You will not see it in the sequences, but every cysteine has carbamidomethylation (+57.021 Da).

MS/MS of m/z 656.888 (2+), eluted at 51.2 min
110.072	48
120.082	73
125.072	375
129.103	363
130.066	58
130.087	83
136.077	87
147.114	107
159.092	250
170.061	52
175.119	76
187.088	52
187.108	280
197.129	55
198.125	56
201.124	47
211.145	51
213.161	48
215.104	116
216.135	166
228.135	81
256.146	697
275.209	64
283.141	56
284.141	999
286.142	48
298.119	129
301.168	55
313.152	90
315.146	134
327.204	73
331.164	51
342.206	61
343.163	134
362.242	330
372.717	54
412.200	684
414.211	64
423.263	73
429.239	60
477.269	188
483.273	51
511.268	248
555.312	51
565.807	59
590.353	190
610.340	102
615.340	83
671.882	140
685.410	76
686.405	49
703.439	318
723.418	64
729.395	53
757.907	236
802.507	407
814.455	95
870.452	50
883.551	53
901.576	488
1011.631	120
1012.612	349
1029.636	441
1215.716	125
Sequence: PWQVVLLDSKK, probability 0.99
Formula: C62H101N15O16 | Monoisotopic mass: 1311.7551 Da | Explained intensity: 72% | Protein match: Vitamin K-dependent protein C (PROC, P04070) | Position in protein: 224-234 | Species: Homo sapiens | Observed mass: 1311.761 Da | Residues the ladder does not order: none
Explained peaks:
y1-18 129.103
y1-17 130.087
y1 147.114
W immonium 159.092
int. SK-18 198.125
int. VL 213.161
int. SK 216.135
int. QV 228.135
a2 256.146
y2 275.209
b2 284.141
int. DSK-18 313.152
int. WQ 315.146
int. QVV 327.204
int. DSK 331.164
int. LLD 342.206
y3 362.242
b3 412.200
int. LLDS 429.239
y4 477.269
a4 483.273
b4 511.268
y5 590.353
b5 610.340
y6-17 686.405
y6 703.439
b6 723.418
y7 802.507
y8 901.576
y9-18 1011.631
y9-17 1012.612
y9 1029.636
y10 1215.716

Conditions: Organism: Homo sapiens. Method used for fragmentation: HCD.